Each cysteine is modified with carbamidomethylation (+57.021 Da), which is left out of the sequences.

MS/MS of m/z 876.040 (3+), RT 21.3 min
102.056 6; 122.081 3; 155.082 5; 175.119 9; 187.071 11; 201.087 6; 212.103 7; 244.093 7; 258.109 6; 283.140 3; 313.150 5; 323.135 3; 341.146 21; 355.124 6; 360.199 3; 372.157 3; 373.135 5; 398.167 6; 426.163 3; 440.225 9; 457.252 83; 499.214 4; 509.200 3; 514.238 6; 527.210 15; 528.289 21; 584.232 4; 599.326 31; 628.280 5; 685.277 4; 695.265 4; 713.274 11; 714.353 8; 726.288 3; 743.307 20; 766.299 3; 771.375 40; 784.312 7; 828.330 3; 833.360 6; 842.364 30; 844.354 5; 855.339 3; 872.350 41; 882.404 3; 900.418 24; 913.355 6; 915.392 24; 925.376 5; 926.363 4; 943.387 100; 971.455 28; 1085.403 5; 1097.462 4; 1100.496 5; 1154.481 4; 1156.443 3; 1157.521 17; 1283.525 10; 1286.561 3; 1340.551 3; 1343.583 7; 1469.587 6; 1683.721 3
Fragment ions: y1 = 175.119, y3 = 360.199, y4 = 457.252, y5 = 528.289, y6 = 599.326, y7 = 714.353, y8 = 771.375, y9 = 900.418, y10 = 971.455, y11 = 1100.496, y12 = 1157.521, y13 = 1286.561, y14 = 1343.583, y18 = 1683.721, y18²⁺ = 842.364, b6 = 514.238, b7 = 628.280, b8 = 743.307, b8²⁺ = 372.157, b9 = 872.350, b10 = 943.387, b12 = 1097.462, b13 = 1154.481, b14 = 1283.525, b15 = 1340.551, b16 = 1469.587, b18²⁺ = 828.330, y4-NH3 = 440.225, y9-H2O = 882.404, y18-H2O²⁺ = 833.360, b8-NH3 = 726.288, b10-H2O = 925.376, b10-NH3 = 926.363, a9 = 844.354, a10 = 915.392, internal PG = 155.082, internal GE = 187.071, internal EA = 201.087, internal PGG = 212.103, internal EN = 244.093, internal GEA = 258.109, internal PGQ = 283.140, internal PGGE = 341.146, internal GEGE = 373.135, internal PGGEG = 398.167, internal PGGEGE = 527.210, immonium E = 102.056
What it could be:
- RGGGGENDEAPGGEGEGEAEGDAAPGQR, near certain
Elemental formula: C101H156N36O47
Calculated monoisotopic mass: 2625.0924 Da
Backbone bonds with an ion: 20 of 27
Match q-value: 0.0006
Measured neutral mass: 2625.098 Da

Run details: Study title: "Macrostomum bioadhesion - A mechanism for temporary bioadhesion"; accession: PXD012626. Sample species: Macrostomum lignano. Sample details: strain: DV1. Protease for the digest: trypsin. Measured on Q Exactive (HCD).